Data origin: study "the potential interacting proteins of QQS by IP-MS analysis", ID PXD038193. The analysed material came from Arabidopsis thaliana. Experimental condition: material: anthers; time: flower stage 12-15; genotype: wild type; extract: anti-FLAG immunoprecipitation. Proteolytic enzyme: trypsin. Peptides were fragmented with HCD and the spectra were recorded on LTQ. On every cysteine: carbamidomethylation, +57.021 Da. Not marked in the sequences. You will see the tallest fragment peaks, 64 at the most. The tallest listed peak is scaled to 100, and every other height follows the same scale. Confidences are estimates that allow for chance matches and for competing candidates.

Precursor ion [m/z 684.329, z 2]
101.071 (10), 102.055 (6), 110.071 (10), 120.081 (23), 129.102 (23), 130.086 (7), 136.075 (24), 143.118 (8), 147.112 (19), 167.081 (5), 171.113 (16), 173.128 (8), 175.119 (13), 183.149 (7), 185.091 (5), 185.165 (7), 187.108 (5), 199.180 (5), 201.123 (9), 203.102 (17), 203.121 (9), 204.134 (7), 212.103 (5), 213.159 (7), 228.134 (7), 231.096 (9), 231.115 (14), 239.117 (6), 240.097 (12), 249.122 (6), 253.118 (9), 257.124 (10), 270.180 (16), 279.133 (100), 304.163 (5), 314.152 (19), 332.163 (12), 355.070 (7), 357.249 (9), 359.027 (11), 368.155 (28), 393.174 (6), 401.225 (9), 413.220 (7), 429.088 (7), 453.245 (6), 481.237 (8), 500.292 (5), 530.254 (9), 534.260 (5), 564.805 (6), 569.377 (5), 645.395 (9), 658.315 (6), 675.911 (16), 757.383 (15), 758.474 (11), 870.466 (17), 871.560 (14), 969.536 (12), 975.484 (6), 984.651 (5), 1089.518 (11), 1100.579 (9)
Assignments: -
Proposed peptide: no peptide assigned
Measured neutral mass: 1366.643 Da